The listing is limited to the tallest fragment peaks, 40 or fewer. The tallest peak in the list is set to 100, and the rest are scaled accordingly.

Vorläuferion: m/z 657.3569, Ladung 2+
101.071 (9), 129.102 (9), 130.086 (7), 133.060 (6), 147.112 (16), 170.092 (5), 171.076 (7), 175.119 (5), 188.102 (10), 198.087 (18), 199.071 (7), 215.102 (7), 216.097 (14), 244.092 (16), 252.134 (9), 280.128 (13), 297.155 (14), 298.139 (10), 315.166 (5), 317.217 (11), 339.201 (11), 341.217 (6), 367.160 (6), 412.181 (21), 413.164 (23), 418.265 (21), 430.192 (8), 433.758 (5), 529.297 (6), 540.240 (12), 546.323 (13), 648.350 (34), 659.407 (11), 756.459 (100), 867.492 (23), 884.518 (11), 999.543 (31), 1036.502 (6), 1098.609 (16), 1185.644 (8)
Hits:
1. QSVDQPLQTGIK (prob. 99%)
Modifications: none | Precursor error: +0.4 ppm | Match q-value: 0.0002 | Order taken from the database: G10-I11
Annotation: {"147.112": "y1", "317.217": "y3", "418.265": "y4", "546.323": "y5", "659.407": "y6", "756.459": "y7", "884.518": "y8", "999.543": "y9", "1098.609": "y10", "1185.644": "y11", "216.097": "b2", "315.166": "b3", "430.192": "b4", "129.102": "y1-H2O", "130.086": "y1-NH3", "529.297": "y5-NH3", "867.492": "y8-NH3", "433.758": "y8-H2O++", "198.087": "b2-H2O", "199.071": "b2-NH3", "297.155": "b3-H2O", "298.139": "b3-NH3", "412.181": "b4-H2O", "413.164": "b4-NH3", "540.240": "b5-H2O", "1036.502": "b10-H2O", "101.071": "a1", "188.102": "a2", "648.350": "prec-H2O++", "215.102": "VD internal", "244.092": "DQ internal", "339.201": "QPL internal"}

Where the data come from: Protein digestion was performed with trypsin. Measurements were performed with Q Exactive HF as the instrument.